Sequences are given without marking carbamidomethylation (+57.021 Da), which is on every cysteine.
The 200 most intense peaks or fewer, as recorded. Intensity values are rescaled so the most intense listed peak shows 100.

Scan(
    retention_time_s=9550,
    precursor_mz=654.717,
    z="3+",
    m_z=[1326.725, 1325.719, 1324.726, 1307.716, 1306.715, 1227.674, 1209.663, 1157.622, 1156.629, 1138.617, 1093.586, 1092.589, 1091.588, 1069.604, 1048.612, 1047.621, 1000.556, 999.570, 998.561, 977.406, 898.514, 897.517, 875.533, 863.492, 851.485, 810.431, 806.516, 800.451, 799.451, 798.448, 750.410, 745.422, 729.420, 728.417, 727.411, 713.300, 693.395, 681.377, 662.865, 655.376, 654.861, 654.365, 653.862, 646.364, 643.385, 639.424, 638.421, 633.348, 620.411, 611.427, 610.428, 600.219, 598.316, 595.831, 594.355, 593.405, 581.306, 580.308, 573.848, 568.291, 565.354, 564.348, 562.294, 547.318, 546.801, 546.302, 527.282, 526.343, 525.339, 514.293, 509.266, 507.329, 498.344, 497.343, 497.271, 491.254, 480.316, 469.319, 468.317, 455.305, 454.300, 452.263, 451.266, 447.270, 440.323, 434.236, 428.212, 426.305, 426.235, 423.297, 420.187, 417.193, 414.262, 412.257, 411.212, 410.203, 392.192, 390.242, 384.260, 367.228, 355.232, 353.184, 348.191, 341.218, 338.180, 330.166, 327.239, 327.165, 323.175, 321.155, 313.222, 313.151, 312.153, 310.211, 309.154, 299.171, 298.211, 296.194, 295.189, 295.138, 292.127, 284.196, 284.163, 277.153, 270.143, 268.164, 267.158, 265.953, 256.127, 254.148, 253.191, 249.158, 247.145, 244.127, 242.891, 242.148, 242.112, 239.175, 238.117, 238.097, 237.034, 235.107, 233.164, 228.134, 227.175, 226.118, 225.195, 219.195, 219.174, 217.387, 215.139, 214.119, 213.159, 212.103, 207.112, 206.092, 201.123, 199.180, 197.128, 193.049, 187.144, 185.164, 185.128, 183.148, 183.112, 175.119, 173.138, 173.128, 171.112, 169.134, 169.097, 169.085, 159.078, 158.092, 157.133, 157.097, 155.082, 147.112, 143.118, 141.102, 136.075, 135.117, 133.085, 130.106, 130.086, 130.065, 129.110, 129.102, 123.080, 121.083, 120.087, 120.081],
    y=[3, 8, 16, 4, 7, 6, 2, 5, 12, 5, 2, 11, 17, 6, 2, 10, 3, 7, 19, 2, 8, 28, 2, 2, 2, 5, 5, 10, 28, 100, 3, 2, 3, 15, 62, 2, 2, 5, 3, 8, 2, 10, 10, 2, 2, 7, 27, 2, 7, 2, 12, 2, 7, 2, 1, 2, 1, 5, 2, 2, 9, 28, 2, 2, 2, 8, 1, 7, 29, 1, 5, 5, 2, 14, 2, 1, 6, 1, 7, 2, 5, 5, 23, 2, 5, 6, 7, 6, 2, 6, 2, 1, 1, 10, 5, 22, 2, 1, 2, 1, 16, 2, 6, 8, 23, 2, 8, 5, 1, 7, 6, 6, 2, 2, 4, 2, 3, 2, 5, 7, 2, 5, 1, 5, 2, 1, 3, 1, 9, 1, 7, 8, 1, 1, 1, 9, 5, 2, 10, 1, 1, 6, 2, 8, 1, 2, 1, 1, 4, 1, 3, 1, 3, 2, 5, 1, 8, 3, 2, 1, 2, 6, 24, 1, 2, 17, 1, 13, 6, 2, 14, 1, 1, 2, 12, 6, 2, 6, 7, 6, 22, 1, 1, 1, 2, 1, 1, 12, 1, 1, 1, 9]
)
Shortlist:
#1 IALGLGIPASATVAYILYR, 0.99
PTMs: none | Chemical formula: C93H152N22O24 | Monoisotopic mass: 1961.1350 Da | Explained intensity: 70% | Bonds covered: 17 of 18 | Protein: Tudor and KH domain-containing protein (TDRKH, Q9Y2W6) | Residues: 17-35 | Precursor neutral mass: 1961.129 Da
Fragment ions:
ion	m/z
y1	175.119
y2	338.180
y3	451.266
y4	564.348
y5	727.411
y6	798.448
y7	897.517
y8	998.561
y9	1069.604
y10	1156.629
y11	1227.674
y12	1324.726
y12^2+	662.865
b2	185.128
b3	298.211
b4	355.232
b5	468.317
b6	525.339
b7	638.421
b9	806.516
y1-17	158.092
y2-17	321.155
y3-17	434.236
y4-17	547.318
y10-18	1138.617
y11-18	1209.663
y12-18	1306.715
b6-18	507.329
b7-18	620.411
b10-18	875.533
b12-18	1047.621
a2	157.133
a4	327.239
a5	440.323
a6	497.343
a7	610.428
int PA-28	141.102
int LG-28	143.118
int AS	159.078
int PA	169.097
int LG	171.112
int TV-28	173.128
int TV-18	183.112
int IL-28	199.180
int TV	201.123
int AY-28	207.112
int IL	227.175
int GLG	228.134
int AY	235.107
int PAS-18	238.117
int ALG	242.148
int YI-28	249.158
int PAS	256.127
int GIP	268.164
int YI	277.153
int LGL	284.196
int PASA	327.165
int LGLG	341.218
int AYI	348.191
int PASAT	428.212
int PASATV	527.282
immonium Y	136.075
b5 iso1	469.319
a6 iso1	498.344
b6 iso1	526.343
y4 iso1	565.354
a7 iso1	611.427
b7 iso1	639.424
y5 iso1	728.417
y5 iso2	729.420
y6 iso1	799.451
y6 iso2	800.451
y7 iso1	898.514
y8 iso1	999.570
y10 iso1	1157.622
y12-18 iso1	1307.716
y12 iso1	1325.719
y12 iso2	1326.725

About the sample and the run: Taxon: Homo sapiens. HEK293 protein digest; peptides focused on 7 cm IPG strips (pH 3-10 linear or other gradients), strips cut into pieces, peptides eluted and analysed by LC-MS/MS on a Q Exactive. Sample conditions: run type: fraction series; strain: HEK293; material: cells; dose: 1 mg peptide; fraction: 06. The peptides result from digestion with trypsin. The fragments were produced by HCD.